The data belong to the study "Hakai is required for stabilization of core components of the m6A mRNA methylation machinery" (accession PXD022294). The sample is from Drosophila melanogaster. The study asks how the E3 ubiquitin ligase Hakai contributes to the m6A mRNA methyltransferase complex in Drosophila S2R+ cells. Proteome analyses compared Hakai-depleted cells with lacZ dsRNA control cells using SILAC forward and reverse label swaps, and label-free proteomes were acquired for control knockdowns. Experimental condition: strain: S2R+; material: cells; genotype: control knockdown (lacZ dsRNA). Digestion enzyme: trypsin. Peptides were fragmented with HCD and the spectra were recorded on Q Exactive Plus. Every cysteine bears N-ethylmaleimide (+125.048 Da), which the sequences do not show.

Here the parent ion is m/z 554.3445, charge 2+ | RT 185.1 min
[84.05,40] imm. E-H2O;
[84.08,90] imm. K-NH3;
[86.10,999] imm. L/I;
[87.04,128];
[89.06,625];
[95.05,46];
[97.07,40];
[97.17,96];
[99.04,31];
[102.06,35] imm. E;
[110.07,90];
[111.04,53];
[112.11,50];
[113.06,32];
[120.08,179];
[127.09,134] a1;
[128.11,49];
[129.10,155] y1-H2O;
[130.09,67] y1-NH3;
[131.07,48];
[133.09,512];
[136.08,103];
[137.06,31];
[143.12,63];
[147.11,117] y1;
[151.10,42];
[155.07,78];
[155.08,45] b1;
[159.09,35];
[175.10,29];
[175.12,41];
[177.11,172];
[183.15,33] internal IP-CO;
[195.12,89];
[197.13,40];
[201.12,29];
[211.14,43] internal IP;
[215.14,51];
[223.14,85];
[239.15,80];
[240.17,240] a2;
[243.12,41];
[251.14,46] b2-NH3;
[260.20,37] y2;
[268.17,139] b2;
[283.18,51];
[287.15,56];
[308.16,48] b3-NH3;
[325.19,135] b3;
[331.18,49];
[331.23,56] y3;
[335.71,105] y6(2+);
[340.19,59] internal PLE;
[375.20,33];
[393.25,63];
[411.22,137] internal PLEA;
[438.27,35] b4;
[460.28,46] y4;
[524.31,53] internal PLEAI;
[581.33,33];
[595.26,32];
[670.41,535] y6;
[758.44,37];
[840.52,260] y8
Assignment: (+26)-QLGIPLEAIK, 85%
Matched intensity: 52%
Bonds covered: 8 of 9
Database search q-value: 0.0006
Protein: Pyridoxal-dependent decarboxylase domain-containing protein 1 (Dmel\CG1486, Q9VRG8)
Residues: 227-236
Protein's organism: Drosophila melanogaster
Precursor neutral mass: 1106.674 Da